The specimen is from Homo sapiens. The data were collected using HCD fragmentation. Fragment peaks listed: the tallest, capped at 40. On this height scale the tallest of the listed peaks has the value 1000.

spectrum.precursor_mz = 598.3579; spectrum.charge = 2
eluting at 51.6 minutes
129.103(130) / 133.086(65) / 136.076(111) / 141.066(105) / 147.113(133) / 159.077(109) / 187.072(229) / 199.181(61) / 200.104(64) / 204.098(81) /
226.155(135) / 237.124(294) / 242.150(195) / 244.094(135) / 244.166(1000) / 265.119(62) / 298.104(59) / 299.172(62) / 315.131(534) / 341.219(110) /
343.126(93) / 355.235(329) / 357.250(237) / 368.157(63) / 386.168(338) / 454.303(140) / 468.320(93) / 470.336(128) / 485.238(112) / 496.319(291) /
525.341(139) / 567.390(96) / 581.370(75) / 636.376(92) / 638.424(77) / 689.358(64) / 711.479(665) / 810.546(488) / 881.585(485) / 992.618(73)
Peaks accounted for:
* 147.113 = y1 +K
* 244.166 = y2 +P
* 357.250 = y3 +L
* 470.336 = y4 +L
* 711.479 = y6 +LQ
* 810.546 = y7 +V
* 881.585 = y8 +A
* 187.072 = b2 +AD
* 315.131 = b3 +Q
* 386.168 = b4 +A
* 485.238 = b5 +V
* 129.103 = y1-H2O
* 226.155 = y2-H2O
* 581.370 = y5-NH3
* 992.618 = y9-NH3
* 298.104 = b3-NH3
* 368.157 = b4-H2O
* 159.077 = a2
* 200.104 = QA internal
* 242.150 = LQ internal
* 244.094 = DQ internal
* 299.172 = QAV internal
* 341.219 = VLQ internal
* 355.235 = LQL internal
* 454.303 = VLQL internal
* 468.320 = LQLL internal
What it could be:
1. ADQAVLQLLPK: 0.99
Elemental formula: C54H94N14O16; Precursor error: +3.4 ppm; Share of listed intensity explained: 79%; Taxon: Homo sapiens; Precursor neutral mass: 1194.701 Da; Stretches of unproven order: A1-D2, L6-Q7